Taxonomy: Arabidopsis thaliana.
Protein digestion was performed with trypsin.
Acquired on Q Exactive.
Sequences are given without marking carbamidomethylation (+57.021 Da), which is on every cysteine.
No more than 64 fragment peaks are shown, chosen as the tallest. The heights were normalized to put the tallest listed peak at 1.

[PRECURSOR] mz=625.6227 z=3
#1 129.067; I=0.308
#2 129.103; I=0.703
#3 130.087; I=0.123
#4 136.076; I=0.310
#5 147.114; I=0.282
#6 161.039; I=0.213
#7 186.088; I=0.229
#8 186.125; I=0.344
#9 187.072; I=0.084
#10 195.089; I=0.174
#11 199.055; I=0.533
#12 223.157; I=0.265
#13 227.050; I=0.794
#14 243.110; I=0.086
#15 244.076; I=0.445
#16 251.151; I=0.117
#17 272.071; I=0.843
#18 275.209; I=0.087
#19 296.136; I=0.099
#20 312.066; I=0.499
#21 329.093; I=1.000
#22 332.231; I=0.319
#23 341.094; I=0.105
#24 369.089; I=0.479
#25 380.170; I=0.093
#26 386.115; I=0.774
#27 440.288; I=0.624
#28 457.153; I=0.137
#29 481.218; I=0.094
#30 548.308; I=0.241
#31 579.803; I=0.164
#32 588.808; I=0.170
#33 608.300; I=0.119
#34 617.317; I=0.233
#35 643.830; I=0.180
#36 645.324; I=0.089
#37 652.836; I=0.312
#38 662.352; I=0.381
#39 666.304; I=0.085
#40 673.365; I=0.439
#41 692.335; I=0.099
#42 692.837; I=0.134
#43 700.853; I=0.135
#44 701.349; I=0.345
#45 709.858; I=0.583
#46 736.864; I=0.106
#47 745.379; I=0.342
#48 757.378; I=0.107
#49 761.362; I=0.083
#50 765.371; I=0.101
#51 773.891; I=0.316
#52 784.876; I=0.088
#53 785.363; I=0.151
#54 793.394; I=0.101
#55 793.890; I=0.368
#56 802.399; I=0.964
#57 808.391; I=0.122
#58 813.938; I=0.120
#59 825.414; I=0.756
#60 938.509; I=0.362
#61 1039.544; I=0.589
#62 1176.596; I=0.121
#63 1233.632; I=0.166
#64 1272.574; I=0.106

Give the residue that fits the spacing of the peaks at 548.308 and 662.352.
The difference is 114.044, which corresponds to asparagine (N), residue mass 114.043.

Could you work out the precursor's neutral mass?
A neutral mass of 1873.846 Da follows from (m/z − 1.00728) × 3.

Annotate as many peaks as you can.
b3 329.093, y16^2+ 802.399, b2 272.071, b4 386.115, y7 825.414, y1-H2O 129.103, y9 1039.544, y13^2+ 709.858, b3-NH3 312.066, b4-NH3 369.089, a2 244.076, y6 662.352, y16-NH3^2+ 793.890, y13-NH3^2+ 701.349, int(GK) 186.125, y14^2+ 745.379, y3 332.231, y15^2+ 773.891, y12^2+ 652.836, imm(Y) 136.076, int(GA) 129.067, y1 147.114, y5 548.308, y11^2+ 617.317, int(AN) 186.088, y12-H2O^2+ 643.830, int(GH) 195.089, y10^2+ 588.808, y11 1233.632, y10-H2O^2+ 579.803, b5 457.153, y13-H2O^2+ 700.853, y1-NH3 130.087, y7-NH3 808.391, y10 1176.596, y14-NH3^2+ 736.864, y16-H2O^2+ 793.394, y15-NH3^2+ 765.371, int(GHT) 296.136, int(NAGH) 380.170, y6-NH3 645.324, y2 275.209, int(GAN) 243.110, int(EG) 187.072

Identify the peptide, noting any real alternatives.
CQ[-17.0265]GGANAGHTIYNSEGKK
Assignment confidence: good, 90%

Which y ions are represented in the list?
y1, y2, y3, y5, y6, y7, y9, y10, y11, y12, y13, y14, y15 and y16.